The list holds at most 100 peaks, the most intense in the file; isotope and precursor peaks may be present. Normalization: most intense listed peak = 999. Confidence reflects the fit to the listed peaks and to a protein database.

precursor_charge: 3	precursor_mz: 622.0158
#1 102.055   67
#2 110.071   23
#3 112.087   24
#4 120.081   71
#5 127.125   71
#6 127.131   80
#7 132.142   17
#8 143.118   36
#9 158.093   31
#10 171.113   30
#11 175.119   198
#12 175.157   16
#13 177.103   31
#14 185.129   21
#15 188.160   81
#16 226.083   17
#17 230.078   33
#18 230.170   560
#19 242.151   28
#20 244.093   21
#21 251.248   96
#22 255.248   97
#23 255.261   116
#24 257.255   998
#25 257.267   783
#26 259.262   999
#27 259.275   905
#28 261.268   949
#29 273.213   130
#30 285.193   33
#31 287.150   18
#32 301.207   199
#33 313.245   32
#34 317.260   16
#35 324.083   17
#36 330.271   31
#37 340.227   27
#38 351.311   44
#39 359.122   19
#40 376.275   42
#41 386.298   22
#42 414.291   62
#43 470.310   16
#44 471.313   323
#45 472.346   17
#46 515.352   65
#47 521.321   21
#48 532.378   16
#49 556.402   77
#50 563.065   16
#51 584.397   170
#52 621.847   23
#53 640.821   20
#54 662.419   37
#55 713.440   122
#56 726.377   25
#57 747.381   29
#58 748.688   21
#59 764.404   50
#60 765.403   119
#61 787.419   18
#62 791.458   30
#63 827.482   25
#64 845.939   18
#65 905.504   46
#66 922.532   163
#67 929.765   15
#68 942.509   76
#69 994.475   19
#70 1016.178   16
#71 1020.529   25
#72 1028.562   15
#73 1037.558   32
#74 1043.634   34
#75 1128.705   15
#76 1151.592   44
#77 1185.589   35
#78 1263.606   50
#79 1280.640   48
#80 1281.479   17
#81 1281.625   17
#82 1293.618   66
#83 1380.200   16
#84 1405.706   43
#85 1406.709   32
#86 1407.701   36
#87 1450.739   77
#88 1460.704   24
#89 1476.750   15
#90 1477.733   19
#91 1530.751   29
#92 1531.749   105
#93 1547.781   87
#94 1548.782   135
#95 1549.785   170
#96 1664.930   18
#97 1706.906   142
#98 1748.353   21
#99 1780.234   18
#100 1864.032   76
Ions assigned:
  175.119 y1 +R
  532.378 y2 +K(tmt)
  340.227 y3^2 +F
  922.532 y5 +NE
  1037.558 y6 +D
  1151.592 y7 +N
  1280.640 y8 +E
  640.821 y8^2
  1450.739 y10 +GL
  301.207 b1 +(tmt)-A
  414.291 b2 +L
  471.313 b3 +G
  584.397 b4 +L
  713.440 b5 +E
  827.482 b6 +N
  942.509 b7 +D
  1185.589 b9 +NE
  158.093 y1-NH3
  515.352 y2-NH3
  662.419 y3-NH3
  791.458 y4-NH3
  905.504 y5-NH3
  1020.529 y6-NH3
  1263.606 y8-NH3
  273.213 a1
  386.298 a2
  556.402 a4
  1864.032 prec
  359.122 internal END
  102.055 immonium E
  112.087 immonium R-NH3
  120.081 immonium F
  230.170 cleaved tag
  127.125 tag reporter
  127.131 tag reporter
Match: (tmt)-ALGLENDNEFK(tmt)R, near certain, 99%
PTMs: a TMT 6/10/11-plex tag on the N-terminus and a TMT 6/10/11-plex tag on K11 | Elemental formula: C76[13C]8H136N20[15N]2O25 | Precursor error: -0.0 ppm | Bond coverage: 10 of 11 | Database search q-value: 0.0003 | From protein: Peptidase M12A domain-containing protein (MGAL_10B069747, A0A8B6DRB2) | Species: Mytilus galloprovincialis | Neutral mass: 1863.026 Da | Order not shown by the fragments: N8-E9

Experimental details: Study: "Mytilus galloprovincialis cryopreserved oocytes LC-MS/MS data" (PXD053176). Source organism: Mytilus galloprovincialis. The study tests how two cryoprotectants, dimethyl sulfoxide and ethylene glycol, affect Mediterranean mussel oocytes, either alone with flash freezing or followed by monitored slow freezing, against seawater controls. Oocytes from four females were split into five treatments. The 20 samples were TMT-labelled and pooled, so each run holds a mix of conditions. Sample conditions: material: oocytes; multiplexed conditions: seawater control, DMSO 1.5 M, ethylene glycol 1.5 M, each cryoprotectant with flash freezing or monitored slow freezing; fraction: 4. The digest was prepared with trypsin. Instrument for these spectra: LTQ Orbitrap Elite.